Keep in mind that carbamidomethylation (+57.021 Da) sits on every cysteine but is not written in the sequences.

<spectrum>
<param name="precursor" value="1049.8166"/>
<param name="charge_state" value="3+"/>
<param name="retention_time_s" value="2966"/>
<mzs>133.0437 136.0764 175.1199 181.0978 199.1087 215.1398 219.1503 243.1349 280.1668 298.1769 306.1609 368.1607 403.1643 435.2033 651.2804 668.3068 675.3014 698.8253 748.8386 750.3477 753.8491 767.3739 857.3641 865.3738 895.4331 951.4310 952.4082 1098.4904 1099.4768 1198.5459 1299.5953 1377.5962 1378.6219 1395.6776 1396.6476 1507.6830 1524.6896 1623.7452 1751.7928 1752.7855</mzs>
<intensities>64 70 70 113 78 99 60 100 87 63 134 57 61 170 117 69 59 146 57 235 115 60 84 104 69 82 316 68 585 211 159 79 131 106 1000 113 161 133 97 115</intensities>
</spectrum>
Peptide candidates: {"LECGGGPWGN[+0.9840]KGYFVQPTVFSN[+0.9840]VTDEMR": 0.85}
Elemental formula: C139H203N35O45S2
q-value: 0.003
Residues whose order the peaks leave open: L1-E2, G4-W8, G9-Y13, F14-V15, T24-D25
Fragment assignments: {"imm(C(cam))": 133.0437, "imm(Y)": 136.0764, "y1": 175.1199, "int PT-H2O": 181.0978, "int PT": 199.1087, "a2": 215.1398, "b2": 243.1349, "int PTV-H2O": 280.1668, "int PTV": 298.1769, "y2": 306.1609, "int GYF": 368.1607, "b3": 403.1643, "y3": 435.2033, "y5": 651.2804, "y12^2": 698.8253, "y6": 750.3477, "y13-H2O^2": 753.8491, "b8": 857.3641, "y7": 865.3738, "y8": 952.4082, "y9": 1099.4768, "y10": 1198.5459, "y11": 1299.5953, "b13": 1377.5962, "y12": 1396.6476, "y13-NH3": 1507.6830, "b15": 1623.7452, "b16": 1751.7928, "b16 isotope": 1752.7855}

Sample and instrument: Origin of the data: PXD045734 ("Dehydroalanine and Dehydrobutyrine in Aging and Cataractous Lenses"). Sample: Homo sapiens. The sample: material: lens fiber cells; extract: urea-insoluble fraction; lens region: outer nucleus. Enzyme: trypsin. Setup: Q Exactive, HCD.